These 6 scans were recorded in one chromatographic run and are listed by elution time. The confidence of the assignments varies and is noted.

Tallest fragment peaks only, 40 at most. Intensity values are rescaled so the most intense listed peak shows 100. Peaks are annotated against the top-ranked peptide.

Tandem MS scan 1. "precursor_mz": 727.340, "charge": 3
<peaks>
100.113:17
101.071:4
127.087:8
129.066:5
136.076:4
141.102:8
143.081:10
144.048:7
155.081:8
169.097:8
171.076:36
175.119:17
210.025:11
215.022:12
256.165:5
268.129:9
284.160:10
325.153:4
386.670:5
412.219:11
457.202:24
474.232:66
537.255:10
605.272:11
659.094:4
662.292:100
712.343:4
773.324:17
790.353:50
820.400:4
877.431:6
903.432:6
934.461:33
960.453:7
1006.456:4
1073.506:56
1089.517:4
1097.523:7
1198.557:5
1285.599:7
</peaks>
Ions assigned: y6 (662.292), y4 (474.232), y10 (1073.506), y7 (790.353), int(P[Oxidation]G) (171.076), y4-NH3 (457.202), y1 (175.119), y7-NH3 (773.324), y5 (605.272), int(P[Oxidation]GLQ) (412.219), int(AA) (143.081), int(P[Oxidation]GL) (284.160), y10++ (537.255), int(GPP[Oxidation]) (268.129), int(GP) (155.081), int(GP-CO) (127.087), y9 (960.453), y8 (903.432), y7-H2O++ (386.670), b2 (129.066), b13 (1006.456), a2 (101.071), int(GPP[Oxidation]G) (325.153)
Peptide: GAAGPP[Oxidation]GPP[Oxidation]GSAGTP[Oxidation]GLQGMP[Oxidation]GER, very weak, 30%

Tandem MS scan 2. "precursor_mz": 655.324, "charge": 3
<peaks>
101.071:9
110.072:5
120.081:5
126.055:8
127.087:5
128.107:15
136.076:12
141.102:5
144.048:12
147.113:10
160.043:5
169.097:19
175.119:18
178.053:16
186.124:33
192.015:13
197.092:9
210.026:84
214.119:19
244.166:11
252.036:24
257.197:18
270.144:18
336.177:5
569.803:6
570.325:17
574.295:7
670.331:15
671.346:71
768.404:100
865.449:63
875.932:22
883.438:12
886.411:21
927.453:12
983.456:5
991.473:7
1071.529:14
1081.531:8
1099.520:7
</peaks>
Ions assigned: b7 (768.404), y7 (671.346), y9 (865.449), a2 (186.124), y17++ (875.932), b18-H2O++ (886.411), int(PA) (169.097), b2 (214.119), y1 (175.119), int(PFRPGD) (670.331), b8 (883.438), b2-NH3 (197.092), y11 (1081.531), b10 (1099.520), y6 (574.295), imm. F (120.081), int(PA-CO) (141.102), y7++ (336.177)
Peptide: VNPFRPGDSEPPPAAGAQ[Deamidated]R, strong, 85%
Bond coverage: 7 of 18

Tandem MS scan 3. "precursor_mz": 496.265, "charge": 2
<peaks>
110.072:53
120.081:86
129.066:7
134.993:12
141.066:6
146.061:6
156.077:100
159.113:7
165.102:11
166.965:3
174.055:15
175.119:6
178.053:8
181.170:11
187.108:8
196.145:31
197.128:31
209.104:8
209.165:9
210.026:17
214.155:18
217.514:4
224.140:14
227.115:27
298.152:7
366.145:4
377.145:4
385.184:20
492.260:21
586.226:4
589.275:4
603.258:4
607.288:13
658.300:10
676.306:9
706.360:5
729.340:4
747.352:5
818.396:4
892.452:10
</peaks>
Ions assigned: y4 (492.260), y5 (607.288), y8 (892.452), b2 (187.108), a2 (159.113), y1 (175.119), y6 (706.360), y5-H2O (589.275)
Peptide: VSVVDLTCR, strong, 90%

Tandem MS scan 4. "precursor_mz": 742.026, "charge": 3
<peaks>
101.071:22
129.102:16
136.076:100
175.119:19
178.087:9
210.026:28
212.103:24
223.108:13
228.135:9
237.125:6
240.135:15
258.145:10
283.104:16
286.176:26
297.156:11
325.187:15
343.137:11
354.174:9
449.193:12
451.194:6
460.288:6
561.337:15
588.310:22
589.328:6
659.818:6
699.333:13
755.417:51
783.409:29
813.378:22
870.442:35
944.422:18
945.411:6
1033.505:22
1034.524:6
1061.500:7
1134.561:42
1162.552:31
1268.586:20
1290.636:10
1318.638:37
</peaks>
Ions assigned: imm. Y (136.076), y7 (755.417), y12 (1318.638), y8 (870.442), y10 (1162.552), int(TAL) (286.176), imm. Q (101.071), y9 (1033.505), y1 (175.119), y5 (561.337), int(VSA-H2O) (240.135), a2 (223.108), int(VSA) (258.145), int(AVG) (228.135), y4 (460.288), y12++ (659.818)
Peptide: YSQGNVSAVGVT[Formyl]YDGHTALTR, very weak, 35%

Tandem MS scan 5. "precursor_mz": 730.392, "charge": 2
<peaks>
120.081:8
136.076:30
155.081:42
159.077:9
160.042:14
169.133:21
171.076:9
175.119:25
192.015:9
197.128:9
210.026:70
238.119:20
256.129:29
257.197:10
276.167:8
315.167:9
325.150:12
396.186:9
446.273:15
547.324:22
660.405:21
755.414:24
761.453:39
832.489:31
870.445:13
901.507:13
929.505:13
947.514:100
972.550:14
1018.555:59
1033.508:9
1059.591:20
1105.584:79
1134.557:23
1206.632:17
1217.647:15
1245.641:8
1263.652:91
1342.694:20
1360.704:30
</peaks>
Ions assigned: y9 (947.514), y13 (1263.652), y11 (1105.584), y10 (1018.555), int(PG) (155.081), y7 (761.453), y8 (832.489), y14 (1360.704), int(PGT) (256.129), y1 (175.119), y5 (547.324), a2 (169.133), y6 (660.405), y14-H2O (1342.694), int(PGT-H2O) (238.119), y12 (1206.632), y4 (446.273), y9-H2O (929.505), b2 (197.128), int(GT) (159.077), y13-H2O (1245.641), y2 (276.167)
Peptide: VPGTSAS[Formyl]ATLTGLTR, strong, 90%
Bond coverage: 13 of 14

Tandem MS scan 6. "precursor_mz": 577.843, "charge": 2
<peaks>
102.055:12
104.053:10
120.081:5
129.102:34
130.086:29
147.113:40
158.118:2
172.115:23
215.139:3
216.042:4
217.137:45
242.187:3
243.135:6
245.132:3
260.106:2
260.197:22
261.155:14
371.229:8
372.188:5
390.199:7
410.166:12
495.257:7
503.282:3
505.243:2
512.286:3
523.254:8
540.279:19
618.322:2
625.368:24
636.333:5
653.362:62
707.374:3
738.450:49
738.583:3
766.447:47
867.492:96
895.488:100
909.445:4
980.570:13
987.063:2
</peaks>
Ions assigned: b8 (895.488), a8 (867.492), b6 (653.362), a7 (738.450), b7 (766.447), y1 (147.113), y1-H2O (129.102), y1-NH3 (130.086), a6 (625.368), y2 (260.197), b5 (540.279), imm. E (102.055), b5-NH3 (523.254), y3-H2O (371.229), int(LE) (243.135), b6-NH3 (636.333), a5 (512.286), int(LE-CO) (215.139), y2-H2O (242.187)
Peptide: [Delta:H(2)C(2)]-GEAQKLLELK, strong, 85%
Bond coverage: 5 of 9

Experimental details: Digestion protease: trypsin. The mass spectrometer was Q Exactive HF.